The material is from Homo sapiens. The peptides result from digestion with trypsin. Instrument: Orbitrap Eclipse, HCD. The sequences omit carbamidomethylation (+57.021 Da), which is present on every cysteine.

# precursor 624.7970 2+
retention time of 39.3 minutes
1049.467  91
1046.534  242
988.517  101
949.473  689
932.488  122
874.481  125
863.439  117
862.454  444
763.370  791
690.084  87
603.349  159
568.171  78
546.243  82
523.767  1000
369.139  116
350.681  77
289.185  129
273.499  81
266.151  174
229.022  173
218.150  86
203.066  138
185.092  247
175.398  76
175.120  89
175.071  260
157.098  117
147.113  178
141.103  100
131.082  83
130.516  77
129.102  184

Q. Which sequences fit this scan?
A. DSPSVCSNLAAK (secure, 99%)

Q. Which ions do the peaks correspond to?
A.
129.102 y1-H2O
147.113 y1
157.098 internal SP-CO
175.071 a2
185.092 internal SP
203.066 b2
218.150 y2
289.185 y3
369.139 b4-H2O
523.767 y10(2+)
603.349 y6
763.370 y7
862.454 y8
949.473 y9
1046.534 y10

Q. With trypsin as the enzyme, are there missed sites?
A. No missed sites.

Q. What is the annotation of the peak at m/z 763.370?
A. m/z 763.370 is assigned as y7, that is, the last 7 residues (CSNLAAK), charge 1+.